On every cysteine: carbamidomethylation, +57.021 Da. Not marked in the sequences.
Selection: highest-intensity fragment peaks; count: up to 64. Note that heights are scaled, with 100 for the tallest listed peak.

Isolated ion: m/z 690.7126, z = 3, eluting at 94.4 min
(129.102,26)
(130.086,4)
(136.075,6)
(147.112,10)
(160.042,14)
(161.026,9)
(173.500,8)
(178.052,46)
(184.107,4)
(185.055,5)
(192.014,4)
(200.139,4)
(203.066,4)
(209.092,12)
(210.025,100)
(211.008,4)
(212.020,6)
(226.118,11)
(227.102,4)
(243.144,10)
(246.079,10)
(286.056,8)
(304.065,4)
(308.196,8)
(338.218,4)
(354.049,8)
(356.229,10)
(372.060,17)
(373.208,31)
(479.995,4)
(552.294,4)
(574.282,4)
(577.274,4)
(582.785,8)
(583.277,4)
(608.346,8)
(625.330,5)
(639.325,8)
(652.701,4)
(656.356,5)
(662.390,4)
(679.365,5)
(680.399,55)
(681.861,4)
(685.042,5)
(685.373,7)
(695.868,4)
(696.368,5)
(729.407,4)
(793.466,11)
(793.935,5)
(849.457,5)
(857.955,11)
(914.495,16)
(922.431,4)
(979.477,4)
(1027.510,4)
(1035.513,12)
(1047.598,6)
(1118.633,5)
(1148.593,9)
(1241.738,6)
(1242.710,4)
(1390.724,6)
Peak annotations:
  129.102 y1-H2O
  130.086 y1-NH3
  147.112 y1
  226.118 b2-NH3
  243.144 b2
  308.196 int(IPP)
  338.218 b3-H2O
  356.229 b3
  373.208 y3
  574.282 b10-NH3²⁺
  582.785 b10²⁺
  639.325 b11²⁺
  652.701 y17³⁺
  662.390 y6-H2O
  680.399 y6
  685.042 precursor-NH3³⁺
  685.373 precursor-NH3³⁺+i
  695.868 b12²⁺
  696.368 b12²⁺+i
  849.457 b15²⁺
  857.955 y15²⁺
  914.495 y16²⁺
  1027.510 b9
  1241.738 y11
  1390.724 b12
Call: NKLEESQPTHLIPPLPEK
Conf.: firm, 99%
PTMs: none; Monoisotopic mass: 2069.1157 Da; Backbone bonds with an ion: 10 of 17; Source protein: Sorting nexin-30 (Snx30, Q8CE50); Residues: 141-158; Observed mass: 2069.116 Da; Stretches of unproven order: E4-Q7, P8-T9, P13-L15, P16-E17

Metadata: The sample analysed here came from Mus musculus. The protease here was trypsin. The fragmentation method was HCD, and the measurements were made on Orbitrap Fusion Lumos.